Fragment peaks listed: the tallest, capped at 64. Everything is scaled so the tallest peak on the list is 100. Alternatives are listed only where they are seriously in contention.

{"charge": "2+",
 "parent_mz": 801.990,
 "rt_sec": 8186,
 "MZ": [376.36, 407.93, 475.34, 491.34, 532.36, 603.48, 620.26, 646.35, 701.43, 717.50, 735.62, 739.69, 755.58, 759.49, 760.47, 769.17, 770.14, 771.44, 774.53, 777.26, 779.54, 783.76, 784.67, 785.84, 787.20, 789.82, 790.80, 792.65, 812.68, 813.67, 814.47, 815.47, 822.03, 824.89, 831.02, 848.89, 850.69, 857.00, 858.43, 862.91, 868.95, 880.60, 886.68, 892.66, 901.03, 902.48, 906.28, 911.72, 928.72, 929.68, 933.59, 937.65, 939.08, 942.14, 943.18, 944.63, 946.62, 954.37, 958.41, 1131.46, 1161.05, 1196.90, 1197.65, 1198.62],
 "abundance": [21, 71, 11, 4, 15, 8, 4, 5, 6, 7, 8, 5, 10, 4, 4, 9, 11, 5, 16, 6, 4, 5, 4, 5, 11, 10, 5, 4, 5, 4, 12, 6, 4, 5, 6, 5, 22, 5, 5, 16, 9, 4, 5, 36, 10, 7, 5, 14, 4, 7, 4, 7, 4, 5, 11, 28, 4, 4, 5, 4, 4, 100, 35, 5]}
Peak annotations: 376.36 y1; 475.34 y2; 646.35 a4; 701.43 y4; 759.49 a5; 787.20 b5; 902.48 b6; 911.72 y6-H2O; 929.68 y6
Top candidate: [TMT6plex]-DVTEIDILVK[TMT6plex], probability 0.60
Measured neutral mass: 1601.965 Da

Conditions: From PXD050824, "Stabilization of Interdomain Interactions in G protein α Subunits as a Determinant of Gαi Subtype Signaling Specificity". The origin of the sample is Homo sapiens. Enzyme used for proteolysis: trypsin. Mass spectrometer Orbitrap Fusion, fragmentation CID. Expect fragment mass errors of up to 0.5 m/z.